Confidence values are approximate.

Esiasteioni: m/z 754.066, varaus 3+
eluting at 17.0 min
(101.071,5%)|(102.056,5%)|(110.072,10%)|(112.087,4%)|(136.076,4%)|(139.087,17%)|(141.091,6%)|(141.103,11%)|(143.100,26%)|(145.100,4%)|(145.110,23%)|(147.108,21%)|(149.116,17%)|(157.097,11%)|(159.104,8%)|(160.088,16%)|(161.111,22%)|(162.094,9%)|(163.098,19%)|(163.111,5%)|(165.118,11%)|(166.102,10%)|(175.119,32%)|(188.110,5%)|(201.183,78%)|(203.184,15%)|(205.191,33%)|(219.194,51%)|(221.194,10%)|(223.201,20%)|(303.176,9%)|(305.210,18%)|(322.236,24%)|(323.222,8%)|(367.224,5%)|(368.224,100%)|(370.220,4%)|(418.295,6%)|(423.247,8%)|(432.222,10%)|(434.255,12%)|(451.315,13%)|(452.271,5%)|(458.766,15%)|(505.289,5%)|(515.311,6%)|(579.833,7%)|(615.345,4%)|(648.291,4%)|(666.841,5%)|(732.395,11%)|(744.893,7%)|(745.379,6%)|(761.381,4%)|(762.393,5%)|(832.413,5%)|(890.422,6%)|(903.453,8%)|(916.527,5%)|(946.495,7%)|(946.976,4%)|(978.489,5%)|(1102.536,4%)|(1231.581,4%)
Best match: (+304.21)-RAQNAALEAQANTELAER
Probability correct: 90%
Formula: C86[13C]7H158N31[15N]O33 | Intensity explained: 15% | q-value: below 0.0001 | Protein: ELKS/RAB6-interacting/CAST family member 1a (A0A3Q1FU62) | Order taken from the database: R1-A5, N12-E17
Annotated peaks:
- imm. Q, 101.071
- imm. E, 102.056
- imm. R-NH3, 112.087
- y1, 175.119
- whole tag, 305.210
- b5++, 423.247
- b6++, 458.766
- b7++, 515.311
- b8++, 579.833
- b9++, 615.345
- y7, 832.413
- y8, 903.453
- b6, 916.527
- y10, 1102.536
- y11, 1231.581

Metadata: The sample is from Acanthochromis polyacanthus. Sample conditions: material: whole brain; time: juvenile, 5 weeks old; extract: protein, tryptic peptides, SCX fractionated; mixed channels: control and elevated CO2 (short-term, long-term, inter-generational) for sensitive and tolerant parental phenotypes. The sample was digested using trypsin. Measurements were performed with Q Exactive HF as the instrument.